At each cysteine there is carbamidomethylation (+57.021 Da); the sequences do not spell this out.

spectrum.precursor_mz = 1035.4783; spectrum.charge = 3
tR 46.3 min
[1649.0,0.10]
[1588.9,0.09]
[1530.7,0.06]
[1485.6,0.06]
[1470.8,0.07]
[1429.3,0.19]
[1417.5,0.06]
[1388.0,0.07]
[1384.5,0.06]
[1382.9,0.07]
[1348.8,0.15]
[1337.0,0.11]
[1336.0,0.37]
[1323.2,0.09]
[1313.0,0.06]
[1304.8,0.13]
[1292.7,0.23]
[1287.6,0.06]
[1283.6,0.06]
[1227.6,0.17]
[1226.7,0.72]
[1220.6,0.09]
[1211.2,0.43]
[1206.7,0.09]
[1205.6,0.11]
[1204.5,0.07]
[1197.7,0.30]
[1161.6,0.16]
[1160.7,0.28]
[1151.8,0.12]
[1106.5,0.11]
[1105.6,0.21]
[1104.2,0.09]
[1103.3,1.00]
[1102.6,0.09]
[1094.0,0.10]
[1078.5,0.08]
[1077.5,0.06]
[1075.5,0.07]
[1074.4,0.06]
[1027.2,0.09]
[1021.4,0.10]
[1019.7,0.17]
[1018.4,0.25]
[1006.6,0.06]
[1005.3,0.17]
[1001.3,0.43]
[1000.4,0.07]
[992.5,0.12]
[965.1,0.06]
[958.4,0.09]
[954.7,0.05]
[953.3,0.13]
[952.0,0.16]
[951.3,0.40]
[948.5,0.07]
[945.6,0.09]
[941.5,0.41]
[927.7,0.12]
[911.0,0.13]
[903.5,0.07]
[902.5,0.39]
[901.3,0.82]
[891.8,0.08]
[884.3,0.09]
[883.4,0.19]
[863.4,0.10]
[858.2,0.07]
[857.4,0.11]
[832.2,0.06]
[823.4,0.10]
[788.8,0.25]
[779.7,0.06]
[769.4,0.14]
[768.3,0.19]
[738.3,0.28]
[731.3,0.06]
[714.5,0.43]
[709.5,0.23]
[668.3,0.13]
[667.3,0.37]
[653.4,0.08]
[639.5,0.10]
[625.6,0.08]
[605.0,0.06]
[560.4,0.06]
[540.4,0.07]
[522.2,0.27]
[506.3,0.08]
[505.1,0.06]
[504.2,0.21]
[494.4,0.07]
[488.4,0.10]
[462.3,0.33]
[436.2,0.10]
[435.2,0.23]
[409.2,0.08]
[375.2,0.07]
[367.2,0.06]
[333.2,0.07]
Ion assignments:
333.2	y3
367.2	y6^2+
435.2	b3
462.3	y4
504.2	b4-18
522.2	b4
625.6	y12^2+
653.4	b11^2+
709.5	y14^2+
738.3	y15^2+
768.3	b6-18
788.8	y16^2+
857.4	y17^2+
883.4	b7-18
901.3	b7
902.5	b7 M+1
951.3	y19^2+
958.4	b8
1077.5	a9
1102.6	y22^2+
1105.6	y10
1106.5	y10 M+1
1204.5	b10
1287.6	b11-18
1336.0	y26^2+
Top candidate: [Gln->pyro-Glu]-QHWSYTDGFVTSHTGPAGSTTIGRDETGR
Confidence: 0.99
Modified residues: cyclisation to pyroglutamate on the N-terminus
Formula: C133H194N40O47
Error: +3.6 ppm
Share of listed intensity explained: 33%
Backbone bonds with an ion: 15 of 28
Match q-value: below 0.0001
Measured neutral mass: 3103.413 Da

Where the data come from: Species sampled: Cutibacterium granulosum DSM 20700. enzyme=trypsin. Acquisition details: instrument Orbitrap Fusion Lumos, fragmentation CID. Fragments were measured at unit resolution, so match them within 0.5 m/z.